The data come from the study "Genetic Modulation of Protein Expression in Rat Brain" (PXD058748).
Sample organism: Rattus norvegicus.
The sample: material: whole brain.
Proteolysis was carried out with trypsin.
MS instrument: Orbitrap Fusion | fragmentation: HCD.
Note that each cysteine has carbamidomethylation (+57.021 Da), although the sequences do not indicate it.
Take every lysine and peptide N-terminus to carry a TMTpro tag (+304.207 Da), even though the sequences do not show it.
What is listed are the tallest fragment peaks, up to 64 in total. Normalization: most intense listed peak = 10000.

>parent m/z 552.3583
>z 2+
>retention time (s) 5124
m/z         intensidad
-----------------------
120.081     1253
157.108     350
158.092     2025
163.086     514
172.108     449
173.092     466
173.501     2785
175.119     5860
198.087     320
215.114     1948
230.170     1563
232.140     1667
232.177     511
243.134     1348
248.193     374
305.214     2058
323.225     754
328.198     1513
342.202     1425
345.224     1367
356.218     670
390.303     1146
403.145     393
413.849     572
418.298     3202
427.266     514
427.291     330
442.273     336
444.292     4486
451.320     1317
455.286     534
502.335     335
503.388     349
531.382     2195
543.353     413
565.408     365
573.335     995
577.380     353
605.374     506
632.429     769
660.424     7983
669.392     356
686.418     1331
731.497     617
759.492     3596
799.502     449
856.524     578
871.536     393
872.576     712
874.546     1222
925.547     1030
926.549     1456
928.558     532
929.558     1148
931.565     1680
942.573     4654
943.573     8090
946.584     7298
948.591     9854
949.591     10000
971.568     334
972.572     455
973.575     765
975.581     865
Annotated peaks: 660.424 b3; 175.119 y1; 444.292 y4; 759.492 b4; 418.298 b1; 531.382 b2; 305.214 cleaved tag; 158.092 y1-NH3; 215.114 y2-NH3; 232.140 y2; 328.198 y3-NH3; 342.202 int(LEV); 345.224 y3; 686.418 y6; 390.303 a1; 573.335 y5; 632.429 a3; 872.576 b5; 731.497 a4; 455.286 int(LEVI); 427.266 y4-NH3; 543.353 precursor-H2O++; 669.392 y6-NH3; 157.108 y1-H2O; 503.388 a2
Rank 1: LLEVIGR
Certainty: possible, 50%
Alternative assignments: LLEVLGR (possible, 50%)
These differ only by I and L, which have the same mass.